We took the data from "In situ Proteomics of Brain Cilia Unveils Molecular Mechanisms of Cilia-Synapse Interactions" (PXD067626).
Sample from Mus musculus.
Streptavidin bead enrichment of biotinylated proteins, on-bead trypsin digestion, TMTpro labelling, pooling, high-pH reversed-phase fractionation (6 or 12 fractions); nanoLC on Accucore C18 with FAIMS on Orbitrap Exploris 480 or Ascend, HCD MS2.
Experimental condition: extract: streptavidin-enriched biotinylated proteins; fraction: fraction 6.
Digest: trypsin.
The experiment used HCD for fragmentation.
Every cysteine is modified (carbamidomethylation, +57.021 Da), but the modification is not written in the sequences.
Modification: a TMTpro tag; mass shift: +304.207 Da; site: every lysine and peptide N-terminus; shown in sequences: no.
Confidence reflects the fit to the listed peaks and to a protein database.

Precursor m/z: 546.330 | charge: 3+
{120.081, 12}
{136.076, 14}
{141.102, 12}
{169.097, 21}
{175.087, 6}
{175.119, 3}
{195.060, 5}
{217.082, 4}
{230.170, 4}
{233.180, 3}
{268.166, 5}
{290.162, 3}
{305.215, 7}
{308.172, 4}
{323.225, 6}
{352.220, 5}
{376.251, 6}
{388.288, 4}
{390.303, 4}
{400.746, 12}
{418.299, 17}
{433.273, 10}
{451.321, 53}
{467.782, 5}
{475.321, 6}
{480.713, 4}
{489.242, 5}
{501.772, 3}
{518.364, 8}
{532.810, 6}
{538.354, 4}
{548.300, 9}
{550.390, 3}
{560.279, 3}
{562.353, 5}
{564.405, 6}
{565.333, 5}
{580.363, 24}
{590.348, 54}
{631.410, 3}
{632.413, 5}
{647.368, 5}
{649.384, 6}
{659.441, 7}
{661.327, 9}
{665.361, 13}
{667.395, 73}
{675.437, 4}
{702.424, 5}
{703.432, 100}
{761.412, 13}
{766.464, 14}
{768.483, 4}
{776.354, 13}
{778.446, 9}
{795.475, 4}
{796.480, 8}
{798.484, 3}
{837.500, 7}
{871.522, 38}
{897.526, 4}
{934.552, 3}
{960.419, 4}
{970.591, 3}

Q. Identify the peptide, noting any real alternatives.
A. AVDLPAVSEK 0.99

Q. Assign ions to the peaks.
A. b4 (703.432), y3 (667.395), b3 (590.348), y1 (451.321), b6 (871.522), y2 (580.363), internal PA (169.097), y4 (766.464), internal PA-CO (141.102), y5 (837.500), cleaved tag (305.215), b2 (475.321), b1 (376.251), y3-H2O (649.384), y6(2+) (467.782), a3 (562.353), internal PAV (268.166), internal SE (217.082), a4 (675.437), b7 (970.591), y6 (934.552)

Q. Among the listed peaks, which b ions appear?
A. b1, b2, b3, b4, b6 and b7.